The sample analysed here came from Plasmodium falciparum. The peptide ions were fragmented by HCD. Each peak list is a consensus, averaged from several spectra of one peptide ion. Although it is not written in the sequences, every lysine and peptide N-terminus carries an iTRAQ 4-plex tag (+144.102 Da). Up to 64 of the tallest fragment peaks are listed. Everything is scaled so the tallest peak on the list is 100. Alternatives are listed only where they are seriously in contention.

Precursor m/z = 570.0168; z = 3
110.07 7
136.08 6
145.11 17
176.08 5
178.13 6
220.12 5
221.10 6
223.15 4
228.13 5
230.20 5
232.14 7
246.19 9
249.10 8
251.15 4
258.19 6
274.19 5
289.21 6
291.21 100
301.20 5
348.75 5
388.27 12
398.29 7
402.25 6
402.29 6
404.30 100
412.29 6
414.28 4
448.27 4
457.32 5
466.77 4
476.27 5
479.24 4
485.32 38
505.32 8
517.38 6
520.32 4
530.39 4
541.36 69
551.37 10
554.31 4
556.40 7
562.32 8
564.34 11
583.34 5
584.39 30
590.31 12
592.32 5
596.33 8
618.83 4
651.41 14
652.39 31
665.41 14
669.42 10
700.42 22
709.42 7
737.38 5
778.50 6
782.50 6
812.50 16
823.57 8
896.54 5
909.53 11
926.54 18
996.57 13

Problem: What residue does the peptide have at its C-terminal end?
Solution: Lysine, i.e. K.

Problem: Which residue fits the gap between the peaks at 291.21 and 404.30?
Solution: The match is leucine or isoleucine (L/I): gap 113.09, residue mass 113.08.

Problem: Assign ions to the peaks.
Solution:
291.21 y1 +K
404.30 y2 +I
541.36 y3 +H
669.42 y4 +Q
782.50 y5 +I
896.54 y6 +N
505.32 y7++ +L
258.19 b1 +L
485.32 b3 +IN
584.39 b4 +V
812.50 b6 +DL
926.54 b7 +N
709.42 b11++
274.19 y1-NH3
651.41 y4-H2O
652.39 y4-NH3
700.42 b11-H2O++
230.20 a1
457.32 a3
556.40 a4
564.34 prec-NH3+++
223.15 int HI-CO
228.13 int IN
251.15 int HI
110.07 imm(H)
145.11 tag ion

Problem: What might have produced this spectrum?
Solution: LINVDLNIQHIK - 99%